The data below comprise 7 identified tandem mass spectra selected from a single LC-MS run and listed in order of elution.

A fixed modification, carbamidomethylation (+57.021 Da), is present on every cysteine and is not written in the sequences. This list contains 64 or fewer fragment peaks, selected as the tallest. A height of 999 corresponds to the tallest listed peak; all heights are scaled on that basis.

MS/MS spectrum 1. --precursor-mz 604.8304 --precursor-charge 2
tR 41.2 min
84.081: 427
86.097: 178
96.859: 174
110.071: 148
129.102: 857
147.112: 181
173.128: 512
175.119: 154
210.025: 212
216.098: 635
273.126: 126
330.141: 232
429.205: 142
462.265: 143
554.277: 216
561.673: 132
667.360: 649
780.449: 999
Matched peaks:
ion	m/z
y1	175.119
y4	554.277
y5	667.360
y6	780.449
b2	216.098
b3	330.141
immonium L/I	86.097
immonium H	110.071
Interpretation: TNNVLLNQHR
Estimated probability: 99%
Modified residues: none
Calculated mass: 1207.6422 Da
Precursor error: +3.4 ppm
Matched intensity: 52%
Cleavages seen: 6 of 9
Observed mass: 1207.646 Da

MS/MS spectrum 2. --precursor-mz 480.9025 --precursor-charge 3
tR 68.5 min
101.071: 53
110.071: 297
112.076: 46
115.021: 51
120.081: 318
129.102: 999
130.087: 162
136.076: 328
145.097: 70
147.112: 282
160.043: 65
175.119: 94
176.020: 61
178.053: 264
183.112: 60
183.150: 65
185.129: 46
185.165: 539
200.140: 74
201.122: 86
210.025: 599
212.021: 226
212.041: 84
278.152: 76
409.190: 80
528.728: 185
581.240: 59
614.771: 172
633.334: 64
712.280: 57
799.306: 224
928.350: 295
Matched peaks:
ion	m/z
y1	147.112
y2	278.152
y3	409.190
y5	581.240
y6	712.280
y7	799.306
y8	928.350
y9(2+)	528.728
y11(2+)	614.771
y1-18	129.102
y1-17	130.087
a2	185.165
Interpretation: IVTAKESMGDMMK
Estimated probability: 99%
Modified residues: none
Calculated mass: 1439.6822 Da
Precursor error: +2.4 ppm
Matched intensity: 51%
Cleavages seen: 9 of 12
Observed mass: 1439.686 Da

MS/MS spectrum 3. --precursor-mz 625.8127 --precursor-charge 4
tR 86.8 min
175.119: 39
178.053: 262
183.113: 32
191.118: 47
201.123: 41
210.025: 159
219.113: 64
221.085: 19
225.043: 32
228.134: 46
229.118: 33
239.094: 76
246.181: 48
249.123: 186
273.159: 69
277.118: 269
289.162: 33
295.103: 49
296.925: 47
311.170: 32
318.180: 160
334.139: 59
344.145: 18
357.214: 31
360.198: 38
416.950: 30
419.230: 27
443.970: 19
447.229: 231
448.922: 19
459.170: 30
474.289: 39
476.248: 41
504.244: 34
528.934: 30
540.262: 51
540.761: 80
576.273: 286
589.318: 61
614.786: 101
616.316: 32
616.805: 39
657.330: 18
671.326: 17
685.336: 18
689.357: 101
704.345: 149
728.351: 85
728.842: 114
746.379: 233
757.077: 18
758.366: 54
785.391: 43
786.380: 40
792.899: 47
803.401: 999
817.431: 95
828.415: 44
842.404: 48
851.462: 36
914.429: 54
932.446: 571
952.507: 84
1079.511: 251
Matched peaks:
ion	m/z
y2	246.181
y4	474.289
y5	589.318
y6	704.345
y7	817.431
y8	932.446
y20(3+)	758.366
b3	228.134
b14(2+)	728.351
b16(2+)	842.404
y3-18	357.214
y14-17(2+)	786.380
y19-18(2+)	1079.511
b7-18(2+)	318.180
internal DID	344.145
internal DLDD	459.170
internal PAKEMQ	685.336
Interpretation: AGVPAKEMQGKENDIDLDDVEVK
Estimated probability: 90%
Modified residues: none
Calculated mass: 2499.2163 Da
Precursor error: +2.2 ppm
Matched intensity: 28%
Cleavages seen: 8 of 22
Observed mass: 2499.222 Da

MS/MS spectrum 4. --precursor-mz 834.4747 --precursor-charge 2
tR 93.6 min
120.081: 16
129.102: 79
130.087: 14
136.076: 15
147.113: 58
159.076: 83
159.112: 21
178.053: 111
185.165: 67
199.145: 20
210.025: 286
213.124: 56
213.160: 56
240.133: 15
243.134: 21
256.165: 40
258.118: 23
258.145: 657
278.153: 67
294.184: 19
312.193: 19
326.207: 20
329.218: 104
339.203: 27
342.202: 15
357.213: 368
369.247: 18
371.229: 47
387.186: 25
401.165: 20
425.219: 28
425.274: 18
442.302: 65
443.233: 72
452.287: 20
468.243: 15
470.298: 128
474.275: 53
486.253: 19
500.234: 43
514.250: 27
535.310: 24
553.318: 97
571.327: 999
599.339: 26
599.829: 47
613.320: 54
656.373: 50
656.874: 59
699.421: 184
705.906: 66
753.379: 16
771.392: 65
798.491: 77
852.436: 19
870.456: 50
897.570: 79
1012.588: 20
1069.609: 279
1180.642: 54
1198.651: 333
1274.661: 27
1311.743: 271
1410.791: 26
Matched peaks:
ion	m/z
y1	147.113
y2	278.153
y4	474.275
y5	571.327
y6	699.421
y7	798.491
y9	1012.588
y10	1069.609
y10(2+)	535.310
y11	1198.651
y11(2+)	599.829
y12	1311.743
y13	1410.791
y13(2+)	705.906
b2	159.076
b3	258.145
b4	357.213
b5	470.298
b6	599.339
b8	771.392
b9	870.456
y1-18	129.102
y1-17	130.087
y11-18	1180.642
b3-18	240.133
b4-18	339.203
b5-18	452.287
b8-18	753.379
a4	329.218
a5	442.302
internal VI-28	185.165
internal VV	199.145
internal VI	213.160
internal IE	243.134
internal GVV	256.165
internal PPV	294.184
internal VIE	342.202
internal GVVI	369.247
internal EGDV	401.165
internal PPVM	425.219
Interpretation: TGVVIEGDVVKPPVMK
Estimated probability: 99%
Modified residues: none
Calculated mass: 1666.9328 Da
Precursor error: +1.2 ppm
Matched intensity: 79%
Cleavages seen: 13 of 15
Observed mass: 1666.935 Da

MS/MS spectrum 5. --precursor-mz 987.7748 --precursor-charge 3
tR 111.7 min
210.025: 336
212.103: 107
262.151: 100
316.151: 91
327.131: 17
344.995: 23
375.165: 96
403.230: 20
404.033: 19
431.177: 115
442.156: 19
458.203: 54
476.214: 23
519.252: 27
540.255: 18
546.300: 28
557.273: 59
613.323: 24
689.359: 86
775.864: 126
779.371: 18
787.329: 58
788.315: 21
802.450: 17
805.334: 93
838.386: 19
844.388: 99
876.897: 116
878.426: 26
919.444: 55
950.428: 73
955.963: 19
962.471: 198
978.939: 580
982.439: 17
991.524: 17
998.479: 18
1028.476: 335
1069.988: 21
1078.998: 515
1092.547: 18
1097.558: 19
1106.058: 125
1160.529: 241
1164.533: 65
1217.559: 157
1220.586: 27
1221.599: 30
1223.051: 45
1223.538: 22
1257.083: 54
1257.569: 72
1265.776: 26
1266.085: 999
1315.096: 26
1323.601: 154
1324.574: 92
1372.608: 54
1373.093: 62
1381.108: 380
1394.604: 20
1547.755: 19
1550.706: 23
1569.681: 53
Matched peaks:
ion	m/z
y2	262.151
y4	519.252
y6	689.359
y7	802.450
y8	962.471
y10	1164.533
y13	1550.706
y13(2+)	775.864
y15(2+)	876.897
y16(2+)	950.428
y17(2+)	978.939
y18(2+)	1028.476
y19(2+)	1078.998
y20(2+)	1160.529
y21(2+)	1217.559
y22(2+)	1266.085
y23(2+)	1323.601
y24(2+)	1381.108
b3	316.151
b4	431.177
b7	805.334
y19-18(2+)	1069.988
y22-18(2+)	1257.083
y22-17(2+)	1257.569
b7-18	787.329
b7-17	788.315
internal PN	212.103
internal DPN	327.131
internal PNY	375.165
internal DDPN	442.156
internal PNYT	476.214
Interpretation: SIDDPNYTVGFSDRTESDCLGLQESR
Estimated probability: 99%
Modified residues: only the fixed ones
Calculated mass: 2960.3094 Da
Precursor error: -2.3 ppm
Matched intensity: 77%
Cleavages seen: 17 of 25
Observed mass: 2960.303 Da

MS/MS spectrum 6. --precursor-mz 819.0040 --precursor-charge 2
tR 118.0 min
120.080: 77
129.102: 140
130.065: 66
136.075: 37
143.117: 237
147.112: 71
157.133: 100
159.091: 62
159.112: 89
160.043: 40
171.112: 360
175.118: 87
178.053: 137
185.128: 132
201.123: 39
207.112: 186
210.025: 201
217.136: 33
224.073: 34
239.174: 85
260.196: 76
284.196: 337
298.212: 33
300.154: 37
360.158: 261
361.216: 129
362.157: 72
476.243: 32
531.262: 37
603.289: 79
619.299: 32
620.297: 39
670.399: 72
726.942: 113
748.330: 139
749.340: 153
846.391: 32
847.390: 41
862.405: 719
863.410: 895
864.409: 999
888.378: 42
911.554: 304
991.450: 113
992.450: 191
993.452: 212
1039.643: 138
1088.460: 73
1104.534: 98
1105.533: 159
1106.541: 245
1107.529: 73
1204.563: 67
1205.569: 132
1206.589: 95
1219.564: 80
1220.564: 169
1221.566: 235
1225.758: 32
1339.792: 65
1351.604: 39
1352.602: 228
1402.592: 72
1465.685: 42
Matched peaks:
ion	m/z
y1	147.112
y2	260.196
y8	911.554
y9	1039.643
y11	1225.758
y12	1339.792
y12(2+)	670.399
y13(2+)	726.942
b2	185.128
b3	298.212
y1-18	129.102
a2	157.133
Interpretation: AILNSVKPELLQALK
Estimated probability: 90%
Modified residues: none
Calculated mass: 1635.9923 Da
Precursor error: +0.7 ppm
Matched intensity: 13%
Cleavages seen: 7 of 14
Observed mass: 1635.993 Da

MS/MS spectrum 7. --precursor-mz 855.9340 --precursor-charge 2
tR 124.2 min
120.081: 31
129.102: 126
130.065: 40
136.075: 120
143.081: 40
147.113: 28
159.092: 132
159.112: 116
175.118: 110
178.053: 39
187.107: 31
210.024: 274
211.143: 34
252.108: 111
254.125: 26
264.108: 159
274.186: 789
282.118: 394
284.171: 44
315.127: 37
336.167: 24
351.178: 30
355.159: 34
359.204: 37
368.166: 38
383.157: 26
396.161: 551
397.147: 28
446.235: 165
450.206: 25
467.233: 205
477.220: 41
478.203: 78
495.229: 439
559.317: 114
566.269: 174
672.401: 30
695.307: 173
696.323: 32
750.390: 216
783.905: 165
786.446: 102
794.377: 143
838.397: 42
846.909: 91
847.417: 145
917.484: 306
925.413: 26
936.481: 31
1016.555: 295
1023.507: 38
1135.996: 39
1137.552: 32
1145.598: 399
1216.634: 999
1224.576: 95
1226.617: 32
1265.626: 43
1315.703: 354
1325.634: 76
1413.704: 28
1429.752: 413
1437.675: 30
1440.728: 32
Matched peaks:
ion	m/z
y1	175.118
y2	274.186
y4	446.235
y5	559.317
y6	672.401
y7	786.446
y8	917.484
y9	1016.555
y10	1145.598
y11	1216.634
y12	1315.703
y13	1429.752
y14(2+)	783.905
b3	282.118
b4	396.161
b5	495.229
b6	566.269
b7	695.307
b8	794.377
b9	925.413
b12	1265.626
b14	1437.675
b3-18	264.108
b5-18	477.220
b5-17	478.203
a3	254.125
a4	368.166
a5	467.233
precursor-17(2+)	847.417
internal HN	252.108
internal HNV	351.178
Interpretation: SGHNVAEVMNLIGDVR
Estimated probability: 99%
Modified residues: none
Calculated mass: 1709.8519 Da
Precursor error: +0.9 ppm
Matched intensity: 77%
Cleavages seen: 13 of 15
Observed mass: 1709.853 Da

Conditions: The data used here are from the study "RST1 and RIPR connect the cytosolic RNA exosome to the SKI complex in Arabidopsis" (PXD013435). Source organism: Arabidopsis thaliana. Co-immunoprecipitation proteomics in Arabidopsis flower buds to identify partners of the cytosolic RNA exosome. GFP-tagged RST1, RIPR, RRP41, RRP45B/CER7 and RRP45A were used as baits, compared with control IPs (wild type or free GFP with anti-GFP antibodies, and anti-HA IPs). Sample details: strain: Col-0; material: flower buds. The digesting enzyme was trypsin. Instrument = Q Exactive.